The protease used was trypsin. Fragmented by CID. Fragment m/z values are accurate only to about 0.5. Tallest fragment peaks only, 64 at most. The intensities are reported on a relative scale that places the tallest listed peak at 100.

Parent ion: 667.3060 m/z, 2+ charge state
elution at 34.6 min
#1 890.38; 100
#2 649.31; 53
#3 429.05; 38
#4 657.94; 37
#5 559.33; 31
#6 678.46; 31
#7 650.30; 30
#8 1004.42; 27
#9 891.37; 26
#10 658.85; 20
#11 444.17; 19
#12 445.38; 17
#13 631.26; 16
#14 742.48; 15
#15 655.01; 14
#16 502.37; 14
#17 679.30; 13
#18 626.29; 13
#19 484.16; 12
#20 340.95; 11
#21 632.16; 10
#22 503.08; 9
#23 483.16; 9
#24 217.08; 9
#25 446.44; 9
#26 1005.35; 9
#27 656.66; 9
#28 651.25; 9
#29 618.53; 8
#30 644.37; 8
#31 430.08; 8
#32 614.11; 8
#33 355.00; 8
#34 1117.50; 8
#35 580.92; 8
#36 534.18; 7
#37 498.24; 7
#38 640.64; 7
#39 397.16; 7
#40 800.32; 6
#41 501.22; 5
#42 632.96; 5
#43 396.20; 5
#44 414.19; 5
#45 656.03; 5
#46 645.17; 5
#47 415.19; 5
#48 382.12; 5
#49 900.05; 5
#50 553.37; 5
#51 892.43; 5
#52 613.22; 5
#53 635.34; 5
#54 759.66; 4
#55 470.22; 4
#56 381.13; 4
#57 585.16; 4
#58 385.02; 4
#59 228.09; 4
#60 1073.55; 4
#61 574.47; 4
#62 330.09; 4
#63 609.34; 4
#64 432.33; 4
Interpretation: SELNPMQDASGGK - secure
Molecular formula: C53H88N16O22S | Calculated mass: 1332.5980 Da | Precursor error: -0.4 ppm | Explained intensity: 38% | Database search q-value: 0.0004 | Order taken from the database: S1-E2, M6-Q7, D8-S10, G11-K13
Interpreted peaks: b2+ = 217.08 | y8++ = 397.16 | b4+ = 444.17 | y10++ = 503.08 | y6+ = 534.18 | y11++ = 559.33 | y7-H2O+ or a6+ = 644.37 | prec-H2O++ = 657.94 | b7+ = 800.32 | y9+ = 890.38 | y9+ 13C = 891.37 | y10+ = 1004.42 | y10+ 13C = 1005.35 | b10+ = 1073.55 | y11+ = 1117.50